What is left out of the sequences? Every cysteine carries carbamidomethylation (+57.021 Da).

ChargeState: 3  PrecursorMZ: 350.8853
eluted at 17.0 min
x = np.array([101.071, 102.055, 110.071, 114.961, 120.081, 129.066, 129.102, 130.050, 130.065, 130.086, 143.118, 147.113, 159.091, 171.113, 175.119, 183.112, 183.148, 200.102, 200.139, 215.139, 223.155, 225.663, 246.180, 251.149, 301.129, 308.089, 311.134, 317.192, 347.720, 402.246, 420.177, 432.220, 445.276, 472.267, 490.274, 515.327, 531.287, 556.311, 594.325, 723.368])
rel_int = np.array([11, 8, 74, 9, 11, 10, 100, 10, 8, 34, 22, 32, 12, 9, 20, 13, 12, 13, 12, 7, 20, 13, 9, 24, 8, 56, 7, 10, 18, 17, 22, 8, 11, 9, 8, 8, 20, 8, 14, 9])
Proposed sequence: HIKVQAQVK
Chance of being right: 0.99
Modifications: none
Calculated mass: 1049.6346 Da
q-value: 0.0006
Organism: Homo sapiens
Neutral mass: 1049.634 Da
Order not shown by the fragments: H1-I2, K3-Q5, A6-Q7
Peaks accounted for:
mz,ion
101.071,immonium Q
110.071,immonium H
129.102,y1-H2O
130.086,y1-NH3
147.113,y1
223.155,a2
246.180,y2
251.149,b2
445.276,y4
556.311,y5-NH3

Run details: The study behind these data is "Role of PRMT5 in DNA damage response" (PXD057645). Sample species: Homo sapiens. Digestion was done with trypsin. MS2 spectra: HCD, acquired on Orbitrap Exploris 240.